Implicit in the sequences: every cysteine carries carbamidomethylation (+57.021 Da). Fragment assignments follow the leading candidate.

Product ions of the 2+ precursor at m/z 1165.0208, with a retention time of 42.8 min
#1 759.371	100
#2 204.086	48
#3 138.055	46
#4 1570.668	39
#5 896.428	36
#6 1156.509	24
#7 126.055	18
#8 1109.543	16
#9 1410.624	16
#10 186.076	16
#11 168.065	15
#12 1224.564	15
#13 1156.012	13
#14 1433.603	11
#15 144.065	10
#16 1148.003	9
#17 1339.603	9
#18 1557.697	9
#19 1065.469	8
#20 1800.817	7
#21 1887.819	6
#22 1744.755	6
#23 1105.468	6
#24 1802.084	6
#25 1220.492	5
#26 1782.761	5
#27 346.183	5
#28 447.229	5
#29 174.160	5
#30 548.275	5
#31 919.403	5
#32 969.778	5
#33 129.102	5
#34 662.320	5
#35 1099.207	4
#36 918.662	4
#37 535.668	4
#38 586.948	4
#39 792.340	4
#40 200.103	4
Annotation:
y3+: 346.183
y4+: 447.229
y5+: 548.275
y6+: 662.320
y7+: 759.371
y8+: 896.428
y10+: 1109.543
y11+: 1224.564
y12+: 1339.603
y13+: 1410.624
y14+: 1557.697
y16+: 1800.817
y17+: 1887.819
y19++: 1065.469
b2+: 200.103
b8+: 919.403
b10+: 1105.468
b11+: 1220.492
b13+: 1433.603
b14+: 1570.668
precursor-H2O++: 1156.012
precursor-NH3++: 1156.509
First choice: AQNQSGWFADDNVHPNTTGNR - 99%
Elemental formula: C97H141N33O35
Calculated mass: 2328.0268 Da
Intensity explained: 62%
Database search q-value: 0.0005
Precursor neutral mass: 2328.027 Da
Residues the ladder does not order: A1-Q2, N3-Q4, G6-W7, N12-V13, G19-R21

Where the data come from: Recorded for this sample: organism: Lactiplantibacillus plantarum; strain: PCM 2675; material: extracellular vesicles; medium: MRS agar. The proteins had been digested by trypsin. Analysis was carried out on Q Exactive HF.